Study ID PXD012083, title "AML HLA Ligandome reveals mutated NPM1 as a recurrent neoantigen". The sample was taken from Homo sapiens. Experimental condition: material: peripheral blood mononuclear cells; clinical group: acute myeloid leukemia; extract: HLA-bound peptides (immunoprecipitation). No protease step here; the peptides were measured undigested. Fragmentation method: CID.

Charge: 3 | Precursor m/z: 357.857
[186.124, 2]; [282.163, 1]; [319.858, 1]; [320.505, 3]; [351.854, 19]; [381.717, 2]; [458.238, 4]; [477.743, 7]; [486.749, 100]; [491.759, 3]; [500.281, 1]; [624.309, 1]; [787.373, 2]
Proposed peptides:
* VGKYGTRYGA, 99%
Calculated monoisotopic mass: 1070.5509 Da | Intensity explained: 96% | Cleavages seen: 6 of 9 | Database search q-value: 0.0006 | Protein match: Large ribosomal subunit protein eL43 (RPL37A, P61513) | Protein positions: 11-20 | Taxon: Homo sapiens | Precursor neutral mass: 1070.549 Da | Order not fixed by the main ion series: G5-R7, Y8-G9
Explained peaks: [(624.31, "y6"), (787.37, "y7"), (458.24, "y8(2+)"), (486.75, "y9(2+)"), (381.72, "b7(2+)"), (491.76, "b9(2+)"), (477.74, "y9-H2O(2+)"), (351.85, "precursor-H2O(3+)"), (186.12, "int(GK)")]